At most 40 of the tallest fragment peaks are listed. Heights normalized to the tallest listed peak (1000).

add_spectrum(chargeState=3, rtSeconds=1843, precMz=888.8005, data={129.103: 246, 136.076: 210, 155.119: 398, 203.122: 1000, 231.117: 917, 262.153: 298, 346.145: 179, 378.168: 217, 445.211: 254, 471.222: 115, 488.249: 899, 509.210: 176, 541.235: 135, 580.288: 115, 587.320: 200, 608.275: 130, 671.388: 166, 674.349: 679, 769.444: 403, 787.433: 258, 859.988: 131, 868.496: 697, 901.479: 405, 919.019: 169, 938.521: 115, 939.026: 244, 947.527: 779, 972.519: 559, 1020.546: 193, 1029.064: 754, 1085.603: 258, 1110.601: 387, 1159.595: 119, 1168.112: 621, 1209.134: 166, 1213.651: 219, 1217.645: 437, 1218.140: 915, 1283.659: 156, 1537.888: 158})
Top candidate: VMVDYYGTPTPVKQLANLSVPESR 99%
PTMs: none; Elemental formula: C119H190N30O37S; Mass error: +6.3 ppm; Share of listed intensity explained: 94%; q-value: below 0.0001; From protein: Ribosome-recycling factor (frr, A0A8S0WHA8); Taxon: Acididesulfobacillus acetoxydans
Interpreted peaks: 136.08 is Y immonium, 203.12 is a2, 231.12 is b2, 262.15 is y2, 346.15 is int MVD, 378.17 is int VDY, 445.21 is b4, 471.22 is y4-NH3, 488.25 is y4, 509.21 is int MVDY, 541.24 is int VDYY, 580.29 is a5, 587.32 is y5, 608.28 is b5, 671.39 is y12^2+, 674.35 is y6, 769.44 is y14^2+, 787.43 is y7, 859.99 is y16-NH3^2+, 868.50 is y16^2+, 901.48 is y8, 919.02 is y17^2+, 938.52 is y18-H2O^2+, 939.03 is y18-NH3^2+, 947.53 is y18^2+, 972.52 is y9, 1020.55 is y19-NH3^2+, 1029.06 is y19^2+, 1085.60 is y10, 1110.60 is y20^2+, 1159.60 is y21-NH3^2+, 1168.11 is y21^2+, 1209.13 is y22-NH3^2+, 1213.65 is y11, 1217.65 is y22^2+, 1218.14 is y22^2+ 13C, 1537.89 is y14

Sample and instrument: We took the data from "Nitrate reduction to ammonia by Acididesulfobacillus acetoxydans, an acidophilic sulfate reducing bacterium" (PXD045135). The sample under study is from Acididesulfobacillus acetoxydans. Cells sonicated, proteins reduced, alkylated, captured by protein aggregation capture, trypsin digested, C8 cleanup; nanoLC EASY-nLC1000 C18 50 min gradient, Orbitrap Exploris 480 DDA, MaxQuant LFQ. Sample details: strain: DSM 29876; material: cells; medium: anoxic basal medium with glycerol and yeast extract; time: mid-exponential phase; treatment: nitrate as electron acceptor (20 mM nitrate). Protein digestion was performed with trypsin. Setup: Orbitrap Exploris 480, HCD.